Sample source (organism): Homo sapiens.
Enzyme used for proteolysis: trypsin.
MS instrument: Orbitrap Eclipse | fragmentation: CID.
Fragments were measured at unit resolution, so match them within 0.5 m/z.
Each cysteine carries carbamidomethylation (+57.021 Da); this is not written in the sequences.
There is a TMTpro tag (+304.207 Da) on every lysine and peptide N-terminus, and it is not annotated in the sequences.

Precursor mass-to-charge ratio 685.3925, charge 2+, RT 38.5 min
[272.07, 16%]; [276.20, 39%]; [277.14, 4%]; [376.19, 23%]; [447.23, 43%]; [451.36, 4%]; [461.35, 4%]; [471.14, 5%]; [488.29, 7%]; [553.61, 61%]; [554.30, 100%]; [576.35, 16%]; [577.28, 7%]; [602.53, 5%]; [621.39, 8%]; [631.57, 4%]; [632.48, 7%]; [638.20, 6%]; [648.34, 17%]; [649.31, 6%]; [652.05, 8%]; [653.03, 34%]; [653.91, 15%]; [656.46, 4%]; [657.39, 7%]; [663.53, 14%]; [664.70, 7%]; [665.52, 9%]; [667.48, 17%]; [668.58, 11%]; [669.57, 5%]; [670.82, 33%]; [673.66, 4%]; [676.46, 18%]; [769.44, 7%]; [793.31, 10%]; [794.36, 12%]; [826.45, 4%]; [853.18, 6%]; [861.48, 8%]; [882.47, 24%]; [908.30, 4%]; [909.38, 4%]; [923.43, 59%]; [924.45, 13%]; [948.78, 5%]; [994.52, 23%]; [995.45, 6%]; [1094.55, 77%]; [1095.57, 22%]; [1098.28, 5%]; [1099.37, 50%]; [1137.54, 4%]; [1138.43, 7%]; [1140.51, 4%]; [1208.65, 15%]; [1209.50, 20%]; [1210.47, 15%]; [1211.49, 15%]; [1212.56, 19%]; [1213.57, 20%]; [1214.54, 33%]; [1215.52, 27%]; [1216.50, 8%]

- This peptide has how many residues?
  Residue count: 10.

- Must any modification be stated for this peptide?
  Negative.

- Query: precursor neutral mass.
  Multiplying (m/z − 1.00728) by 2 gives a neutral mass of 1368.770 Da.

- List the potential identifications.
  - AAPPQIPDTR: 99%

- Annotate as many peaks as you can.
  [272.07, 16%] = unassigned; [276.20, 39%] = y2; [277.14, 4%] = unassigned; [376.19, 23%] = b1; [447.23, 43%] = b2; [451.36, 4%] = unassigned; [461.35, 4%] = unassigned; [471.14, 5%] = y4-NH3; [488.29, 7%] = y4; [553.61, 61%] = unassigned; [554.30, 100%] = unassigned; [576.35, 16%] = unassigned; [577.28, 7%] = unassigned; [602.53, 5%] = unassigned; [621.39, 8%] = unassigned; [631.57, 4%] = unassigned; [632.48, 7%] = unassigned; [638.20, 6%] = unassigned; [648.34, 17%] = unassigned; [649.31, 6%] = unassigned; [652.05, 8%] = unassigned; [653.03, 34%] = unassigned; [653.91, 15%] = unassigned; [656.46, 4%] = unassigned; [657.39, 7%] = unassigned; [663.53, 14%] = unassigned; [664.70, 7%] = unassigned; [665.52, 9%] = unassigned; [667.48, 17%] = unassigned; [668.58, 11%] = unassigned; [669.57, 5%] = unassigned; [670.82, 33%] = unassigned; [673.66, 4%] = unassigned; [676.46, 18%] = precursor-H2O^2+; [769.44, 7%] = b5; [793.31, 10%] = unassigned; [794.36, 12%] = unassigned; [826.45, 4%] = y7; [853.18, 6%] = unassigned; [861.48, 8%] = unassigned; [882.47, 24%] = b6; [908.30, 4%] = unassigned; [909.38, 4%] = unassigned; [923.43, 59%] = y8; [924.45, 13%] = y8 isotope; [948.78, 5%] = unassigned; [994.52, 23%] = y9; [995.45, 6%] = y9 isotope; [1094.55, 77%] = b8; [1095.57, 22%] = b8 isotope; [1098.28, 5%] = unassigned; [1099.37, 50%] = unassigned; [1137.54, 4%] = unassigned; [1138.43, 7%] = unassigned; [1140.51, 4%] = unassigned; [1208.65, 15%] = unassigned; [1209.50, 20%] = unassigned; [1210.47, 15%] = unassigned; [1211.49, 15%] = unassigned; [1212.56, 19%] = unassigned; [1213.57, 20%] = unassigned; [1214.54, 33%] = unassigned; [1215.52, 27%] = unassigned; [1216.50, 8%] = unassigned

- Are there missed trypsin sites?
  There are none.

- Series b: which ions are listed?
  b1, b2, b5, b6 and b8.

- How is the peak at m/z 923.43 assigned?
  Peak at m/z 923.43, assigned y8: the last 8 residues (PPQIPDTR), charge 1+.

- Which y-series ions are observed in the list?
  y2, y4, y7, y8 and y9.